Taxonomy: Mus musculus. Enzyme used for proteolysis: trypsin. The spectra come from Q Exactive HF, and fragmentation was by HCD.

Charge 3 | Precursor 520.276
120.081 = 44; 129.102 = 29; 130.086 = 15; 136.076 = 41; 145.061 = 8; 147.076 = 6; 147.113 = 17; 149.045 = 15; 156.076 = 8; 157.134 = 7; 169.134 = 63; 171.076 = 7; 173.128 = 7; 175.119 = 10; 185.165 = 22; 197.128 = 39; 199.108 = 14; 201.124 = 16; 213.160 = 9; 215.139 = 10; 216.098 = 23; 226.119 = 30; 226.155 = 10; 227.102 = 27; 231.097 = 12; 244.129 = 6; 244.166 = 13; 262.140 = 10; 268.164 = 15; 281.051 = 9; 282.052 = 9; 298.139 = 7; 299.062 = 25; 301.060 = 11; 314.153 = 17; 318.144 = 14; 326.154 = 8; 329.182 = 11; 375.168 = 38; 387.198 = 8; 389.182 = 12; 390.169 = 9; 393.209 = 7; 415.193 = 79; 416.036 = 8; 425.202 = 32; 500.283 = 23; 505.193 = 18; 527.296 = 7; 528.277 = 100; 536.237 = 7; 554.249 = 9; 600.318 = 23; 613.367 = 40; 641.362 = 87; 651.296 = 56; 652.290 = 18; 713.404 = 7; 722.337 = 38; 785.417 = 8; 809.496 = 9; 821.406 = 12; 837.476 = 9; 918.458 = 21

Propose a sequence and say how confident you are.
1. REEIIPVAPEYDK (prob. 99%)

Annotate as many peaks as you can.
129.102 [y(1)-H2O] | 130.086 [y(1)-NH3] | 136.076 [Imm-Y] | 147.113 [y(1)] | 169.134 [internal-PV-CO] | 197.128 [internal-PV] | 199.108 [internal-PE-CO] | 227.102 [internal-PE] | 244.129 [y(2)-H2O] | 262.140 [y(2)] | 268.164 [internal-PVA] | 298.139 [internal-APE] | 326.154 [y(5) 2+] | 387.198 [a(3)] | 390.169 [internal-PEY] | 415.193 [b(3)] | 425.202 [y(3)] | 500.283 [a(4)] | 505.193 [internal-PEYD] | 528.277 [b(4)] | 536.237 [y(4)-H2O] | 554.249 [y(4)] | 613.367 [a(5)] | 641.362 [b(5)] | 651.296 [y(5)] | 722.337 [y(6)] | 821.406 [y(7)] | 837.476 [b(7)] | 918.458 [y(8)]

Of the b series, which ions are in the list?
b3, b4, b5 and b7.

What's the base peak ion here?
It is b(4) at m/z 528.277: the first 4 residues (REEI), charge 1+.